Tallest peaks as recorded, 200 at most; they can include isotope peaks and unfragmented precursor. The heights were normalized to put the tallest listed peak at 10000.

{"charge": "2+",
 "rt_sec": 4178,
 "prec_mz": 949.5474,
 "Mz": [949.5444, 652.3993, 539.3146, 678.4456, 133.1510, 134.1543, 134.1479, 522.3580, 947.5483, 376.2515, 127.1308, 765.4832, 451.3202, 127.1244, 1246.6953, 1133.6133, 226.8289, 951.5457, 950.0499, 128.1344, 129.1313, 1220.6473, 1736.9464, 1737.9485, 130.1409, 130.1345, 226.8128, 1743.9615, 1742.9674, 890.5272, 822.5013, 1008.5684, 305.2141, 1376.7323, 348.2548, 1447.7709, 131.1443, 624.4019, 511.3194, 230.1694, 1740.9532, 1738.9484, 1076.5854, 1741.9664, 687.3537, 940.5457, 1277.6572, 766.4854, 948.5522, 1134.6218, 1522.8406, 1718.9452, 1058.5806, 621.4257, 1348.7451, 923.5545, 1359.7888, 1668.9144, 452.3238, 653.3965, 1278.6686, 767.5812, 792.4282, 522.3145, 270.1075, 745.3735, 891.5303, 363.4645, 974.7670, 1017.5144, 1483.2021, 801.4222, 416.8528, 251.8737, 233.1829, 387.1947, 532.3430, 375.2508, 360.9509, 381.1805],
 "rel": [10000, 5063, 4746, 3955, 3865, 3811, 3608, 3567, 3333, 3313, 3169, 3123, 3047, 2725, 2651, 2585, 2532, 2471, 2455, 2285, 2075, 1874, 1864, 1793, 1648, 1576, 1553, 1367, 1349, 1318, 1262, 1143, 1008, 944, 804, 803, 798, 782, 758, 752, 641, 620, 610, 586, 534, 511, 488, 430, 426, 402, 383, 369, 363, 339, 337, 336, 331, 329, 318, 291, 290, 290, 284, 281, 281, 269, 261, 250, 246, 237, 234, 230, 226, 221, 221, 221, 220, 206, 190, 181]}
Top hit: [+304.2071]-AYILGEGPDGVAK[+304.2071]
Confidence: secure, 99%
Competing matches: nothing close
PTMs: a TMTpro tag on the N-terminus and a TMTpro tag on K13 | Molecular formula: C74[13C]14H142N16[15N]4O25 | Mass error: -0.2 ppm | Bonds covered: 11 of 12 | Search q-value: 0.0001 | Precursor neutral mass: 1897.080 Da | Order taken from the database: P8-D9
Fragment assignments: 451.3202 (y1+), 522.3580 (y2+), 621.4257 (y3+), 678.4456 (y4+), 890.5272 (y6+), 947.5483 (y7+), 1076.5854 (y8+), 1133.6133 (y9+), 1246.6953 (y10+), 1359.7888 (y11+), 1522.8406 (y12+), 376.2515 (b1+), 539.3146 (b2+), 652.3993 (b3+), 765.4832 (b4+), 822.5013 (b5+), 951.5457 (b6+), 1008.5684 (b7+), 1220.6473 (b9+), 1376.7323 (b11+), 1447.7709 (b12+), 1058.5806 (y8-H2O+), 348.2548 (a1+), 511.3194 (a2+), 624.4019 (a3+), 923.5545 (a6+), 1348.7451 (a11+), 940.5457 (prec-H2O++), 949.5444 (prec++), 270.1075 (int GPD), 305.2141 (whole tag), 127.1244 (reporter), 127.1308 (reporter), 128.1344 (reporter), 129.1313 (reporter), 130.1345 (reporter), 130.1409 (reporter), 131.1443 (reporter), 133.1510 (reporter), 134.1479 (reporter), 134.1543 (reporter), 452.3238 (y1+ M+1), 653.3965 (b3+ M+1), 766.4854 (b4+ M+1), 891.5303 (y6+ M+1), 948.5522 (y7+ M+1), 950.0499 (prec++ M+1), 1134.6218 (y9+ M+1)

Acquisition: The digestion used trypsin. Measured on Orbitrap Fusion Lumos.